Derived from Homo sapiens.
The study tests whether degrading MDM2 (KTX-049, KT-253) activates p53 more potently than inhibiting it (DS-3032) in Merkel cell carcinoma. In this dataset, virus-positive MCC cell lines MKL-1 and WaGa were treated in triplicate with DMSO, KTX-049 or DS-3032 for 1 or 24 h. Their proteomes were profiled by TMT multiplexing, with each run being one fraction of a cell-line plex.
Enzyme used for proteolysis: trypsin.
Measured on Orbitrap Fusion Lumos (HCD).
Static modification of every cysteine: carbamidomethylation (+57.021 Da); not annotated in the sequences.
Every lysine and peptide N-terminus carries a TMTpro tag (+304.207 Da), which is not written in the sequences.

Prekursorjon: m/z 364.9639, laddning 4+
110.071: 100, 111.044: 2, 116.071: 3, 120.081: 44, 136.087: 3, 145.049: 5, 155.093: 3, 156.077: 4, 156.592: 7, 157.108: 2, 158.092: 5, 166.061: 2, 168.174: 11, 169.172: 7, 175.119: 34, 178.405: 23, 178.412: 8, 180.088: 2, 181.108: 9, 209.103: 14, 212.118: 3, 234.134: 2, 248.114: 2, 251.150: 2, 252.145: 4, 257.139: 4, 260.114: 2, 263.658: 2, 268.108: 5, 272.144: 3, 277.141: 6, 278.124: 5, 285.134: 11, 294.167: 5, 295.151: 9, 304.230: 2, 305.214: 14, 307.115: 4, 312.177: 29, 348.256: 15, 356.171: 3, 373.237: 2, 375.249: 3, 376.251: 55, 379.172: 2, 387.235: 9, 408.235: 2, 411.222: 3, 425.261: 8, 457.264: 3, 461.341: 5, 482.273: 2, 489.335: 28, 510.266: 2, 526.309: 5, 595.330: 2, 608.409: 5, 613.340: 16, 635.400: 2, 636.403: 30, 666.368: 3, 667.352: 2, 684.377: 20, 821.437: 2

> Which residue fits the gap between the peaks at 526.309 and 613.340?
The match is serine (S): gap 87.031, residue mass 87.032.

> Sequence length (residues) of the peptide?
A total of 10 residues.

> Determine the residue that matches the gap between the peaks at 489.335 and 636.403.
A residue mass of 147.068, that of phenylalanine (F), matches the observed gap of 147.068.

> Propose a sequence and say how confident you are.
ALFHASTLHR
Confidence in the match: almost certain, 99%
Not ruled out: none

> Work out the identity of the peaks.
110.071  immonium H
120.081  immonium F
156.592  y2(2+)
157.108  y1-H2O
158.092  y1-NH3
175.119  y1
181.108  int(HA-CO)
209.103  int(HA)
251.150  int(LH)
257.139  int(FH-CO)
263.658  y4(2+)
285.134  int(FH)
294.167  y2-H2O
295.151  y2-NH3
305.214  whole tag
312.177  y2
348.256  a1
356.171  int(FHA)
376.251  b1
387.235  b4(2+)
408.235  y3-NH3
411.222  y7(2+)
425.261  y3
457.264  b6-H2O(2+)
461.341  a2
489.335  b2
526.309  y4
595.330  y5-H2O
608.409  a3
613.340  y5
636.403  b3
666.368  y6-H2O
667.352  y6-NH3
684.377  y6
821.437  y7

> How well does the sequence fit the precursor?
The theoretical m/z is 364.9641, which gives an error of -0.4 ppm.

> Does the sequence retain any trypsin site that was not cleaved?
No missed cleavages.

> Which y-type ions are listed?
y1, y2, y3, y4, y5, y6 and y7.

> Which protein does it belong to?
Eukaryotic translation initiation factor 3 subunit A (EIF3A, Q14152), residues 289 to 298.